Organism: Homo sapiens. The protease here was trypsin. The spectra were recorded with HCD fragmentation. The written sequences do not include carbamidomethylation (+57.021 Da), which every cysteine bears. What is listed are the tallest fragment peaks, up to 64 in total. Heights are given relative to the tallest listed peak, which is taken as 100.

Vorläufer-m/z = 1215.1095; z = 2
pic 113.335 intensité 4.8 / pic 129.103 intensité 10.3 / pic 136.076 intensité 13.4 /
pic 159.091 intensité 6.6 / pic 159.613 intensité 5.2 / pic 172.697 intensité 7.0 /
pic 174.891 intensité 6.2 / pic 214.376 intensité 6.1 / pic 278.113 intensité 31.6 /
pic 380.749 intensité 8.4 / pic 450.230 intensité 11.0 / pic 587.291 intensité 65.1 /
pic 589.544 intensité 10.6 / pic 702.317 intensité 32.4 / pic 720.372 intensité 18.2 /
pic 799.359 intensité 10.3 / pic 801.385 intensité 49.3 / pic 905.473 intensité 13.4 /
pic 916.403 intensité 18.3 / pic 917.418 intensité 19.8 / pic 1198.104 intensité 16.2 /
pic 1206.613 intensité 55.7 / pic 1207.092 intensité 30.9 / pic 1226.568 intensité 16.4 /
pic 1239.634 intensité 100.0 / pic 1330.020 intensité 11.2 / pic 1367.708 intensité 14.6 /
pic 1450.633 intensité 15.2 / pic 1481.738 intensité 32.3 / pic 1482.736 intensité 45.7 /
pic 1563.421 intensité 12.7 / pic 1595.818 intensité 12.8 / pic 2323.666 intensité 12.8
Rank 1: YNLDLTNLNQPLLDVDHTSSR at M+1 (0.85)
Formula: C104H166N30O37; Explained intensity: 57%; Protein: Endoribonuclease Dicer (DICER1, Q9UPY3); Species: Homo sapiens; Order not fixed by the main ion series: Y1-N2, L3-L8, P11-L13, T18-R21
Identified fragments: y4 450.230, y5 587.291, y6 702.317, y7 801.385, y8 916.403, y11 1239.634, y12 1367.708, y13 1481.738, b2 278.113, Y immonium 136.076, y13 M+1 1482.736